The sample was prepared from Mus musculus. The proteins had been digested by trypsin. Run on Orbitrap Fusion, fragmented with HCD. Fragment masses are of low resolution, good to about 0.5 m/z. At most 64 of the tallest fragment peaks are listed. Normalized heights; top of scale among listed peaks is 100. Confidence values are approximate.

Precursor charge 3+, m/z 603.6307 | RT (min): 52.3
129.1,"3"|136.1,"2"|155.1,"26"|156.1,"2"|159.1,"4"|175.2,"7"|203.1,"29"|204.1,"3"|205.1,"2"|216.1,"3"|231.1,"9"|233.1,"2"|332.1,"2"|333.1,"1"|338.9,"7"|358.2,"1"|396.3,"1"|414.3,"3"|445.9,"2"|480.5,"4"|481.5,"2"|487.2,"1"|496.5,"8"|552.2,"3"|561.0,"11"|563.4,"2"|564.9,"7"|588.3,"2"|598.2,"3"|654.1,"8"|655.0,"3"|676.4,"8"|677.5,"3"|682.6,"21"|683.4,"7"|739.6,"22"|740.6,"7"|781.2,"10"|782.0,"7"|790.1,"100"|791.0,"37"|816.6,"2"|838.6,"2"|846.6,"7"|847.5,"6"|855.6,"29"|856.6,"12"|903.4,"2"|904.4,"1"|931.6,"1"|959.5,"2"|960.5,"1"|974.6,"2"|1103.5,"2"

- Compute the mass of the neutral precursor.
  M = (m/z − 1.00728) × 3 = 1807.870 Da.

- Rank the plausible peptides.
  #1 VMTNGWETVDMTLRR (prob. 99%)

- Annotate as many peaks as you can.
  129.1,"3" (?)|136.1,"2" (?)|155.1,"26" (?)|156.1,"2" (?)|159.1,"4" (immonium W)|175.2,"7" (y1)|203.1,"29" (a2)|204.1,"3" (?)|205.1,"2" (?)|216.1,"3" (?)|231.1,"9" (b2)|233.1,"2" (?)|332.1,"2" (?)|333.1,"1" (?)|338.9,"7" (y5++)|358.2,"1" (?)|396.3,"1" (?)|414.3,"3" (?)|445.9,"2" (y7++)|480.5,"4" (?)|481.5,"2" (?)|487.2,"1" (?)|496.5,"8" (y8++)|552.2,"3" (?)|561.0,"11" (y9++)|563.4,"2" (?)|564.9,"7" (?)|588.3,"2" (?)|598.2,"3" (?)|654.1,"8" (y10++)|655.0,"3" (?)|676.4,"8" (y5)|677.5,"3" (y5 M+1)|682.6,"21" (y11++)|683.4,"7" (?)|739.6,"22" (y12++)|740.6,"7" (?)|781.2,"10" (y13-H2O++)|782.0,"7" (?)|790.1,"100" (y13++)|791.0,"37" (?)|816.6,"2" (?)|838.6,"2" (?)|846.6,"7" (y14-H2O++)|847.5,"6" (?)|855.6,"29" (y14++)|856.6,"12" (?)|903.4,"2" (?)|904.4,"1" (?)|931.6,"1" (?)|959.5,"2" (?)|960.5,"1" (?)|974.6,"2" (y8-NH3)|1103.5,"2" (?)

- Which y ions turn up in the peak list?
  y1, y5, y7, y8, y9, y10, y11, y12, y13 and y14.